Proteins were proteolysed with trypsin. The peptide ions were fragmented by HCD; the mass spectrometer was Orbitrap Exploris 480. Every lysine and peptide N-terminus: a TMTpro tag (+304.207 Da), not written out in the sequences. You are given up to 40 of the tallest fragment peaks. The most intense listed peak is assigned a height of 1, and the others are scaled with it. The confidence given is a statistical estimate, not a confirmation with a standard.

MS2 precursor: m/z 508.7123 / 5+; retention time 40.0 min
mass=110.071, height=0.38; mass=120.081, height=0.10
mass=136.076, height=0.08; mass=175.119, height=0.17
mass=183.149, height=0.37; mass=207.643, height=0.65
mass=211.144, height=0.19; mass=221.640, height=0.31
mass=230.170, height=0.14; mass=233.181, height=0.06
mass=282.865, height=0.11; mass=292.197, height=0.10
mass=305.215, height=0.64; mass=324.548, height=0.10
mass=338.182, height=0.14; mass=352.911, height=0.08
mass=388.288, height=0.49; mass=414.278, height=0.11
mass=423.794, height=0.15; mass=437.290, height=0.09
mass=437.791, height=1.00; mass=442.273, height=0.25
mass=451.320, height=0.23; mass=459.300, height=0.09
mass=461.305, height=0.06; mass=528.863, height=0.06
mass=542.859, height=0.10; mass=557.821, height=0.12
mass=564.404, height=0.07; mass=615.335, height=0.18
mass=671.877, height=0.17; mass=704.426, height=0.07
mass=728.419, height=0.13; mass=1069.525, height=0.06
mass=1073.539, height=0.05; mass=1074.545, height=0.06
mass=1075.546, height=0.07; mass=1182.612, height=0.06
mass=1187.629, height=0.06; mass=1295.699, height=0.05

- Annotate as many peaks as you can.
  H immonium at 110.071, Y immonium at 136.076, y1 at 175.119, int(PL-CO) at 183.149, int(PL) at 211.144, b1^2 at 221.640, b2^3 at 292.197, whole tag at 305.215, b3^3 at 324.548, y2 at 338.182, a1 at 414.278, b2^2 at 437.791, b1 at 442.273, b4^2 at 542.859, y6^2 at 557.821, y7^2 at 615.335, y8^2 at 671.877, y9^2 at 728.419

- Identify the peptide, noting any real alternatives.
  HKPLLIDMNKVYR
Chance of being right: 0.99

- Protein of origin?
  Plectin (PLEC, Q15149), residues 337 to 349.